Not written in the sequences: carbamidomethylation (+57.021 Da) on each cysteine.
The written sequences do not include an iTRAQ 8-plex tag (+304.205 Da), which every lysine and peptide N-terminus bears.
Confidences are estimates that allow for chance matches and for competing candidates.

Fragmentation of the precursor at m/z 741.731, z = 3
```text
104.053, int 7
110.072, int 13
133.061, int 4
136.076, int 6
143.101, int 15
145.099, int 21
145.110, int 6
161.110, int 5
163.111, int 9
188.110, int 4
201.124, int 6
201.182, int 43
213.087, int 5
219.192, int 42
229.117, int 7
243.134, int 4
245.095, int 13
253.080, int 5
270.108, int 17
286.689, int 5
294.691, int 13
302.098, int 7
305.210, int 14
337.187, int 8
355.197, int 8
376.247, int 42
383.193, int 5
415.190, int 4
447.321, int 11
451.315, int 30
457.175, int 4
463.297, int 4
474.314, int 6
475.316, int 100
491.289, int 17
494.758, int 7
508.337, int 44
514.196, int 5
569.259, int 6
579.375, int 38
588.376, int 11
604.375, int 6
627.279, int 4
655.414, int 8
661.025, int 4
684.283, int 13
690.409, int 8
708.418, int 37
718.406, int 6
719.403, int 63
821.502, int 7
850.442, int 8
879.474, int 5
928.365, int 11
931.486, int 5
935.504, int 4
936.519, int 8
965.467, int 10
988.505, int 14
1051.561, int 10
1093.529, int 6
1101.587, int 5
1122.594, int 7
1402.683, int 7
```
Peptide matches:
- AVPM[Oxidation]PDGLADDIEAGK	99%
Mods: oxidation on M4
Chemical formula: C82[13C]14H159N23[15N]2O32S
Calculated monoisotopic mass: 2222.1714 Da
Share of listed intensity explained: 62%
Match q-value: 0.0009
Stretches of unproven order: P3-M4, P5-D6
Labelled peaks: 104.053 = Imm-M, 201.124 = internal DI-CO, 213.087 = internal PD, 229.117 = internal DI, 243.134 = internal IE, 245.095 = internal PM[Oxidation], 270.108 = internal PDG, 302.098 = internal ADD, 305.210 = tag ion, 376.247 = b1, 383.193 = internal PDGL, 447.321 = a2, 451.315 = y1, 457.175 = internal PM[Oxidation]PD, 475.316 = b2, 508.337 = y2, 514.196 = internal PM[Oxidation]PDG, 569.259 = internal PDGLAD, 579.375 = y3, 627.279 = internal PM[Oxidation]PDGL, 690.409 = y4-H2O, 708.418 = y4, 719.403 = b4, 821.502 = y5, 931.486 = b6, 936.519 = y6, 988.505 = b7, 1051.561 = y7, 1101.587 = b8, 1122.594 = y8, 1402.683 = b11

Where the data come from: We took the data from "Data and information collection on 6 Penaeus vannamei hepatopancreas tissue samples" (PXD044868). The sample under study is from Penaeus vannamei. Digestion protease: trypsin. Data acquired on Q Exactive HF.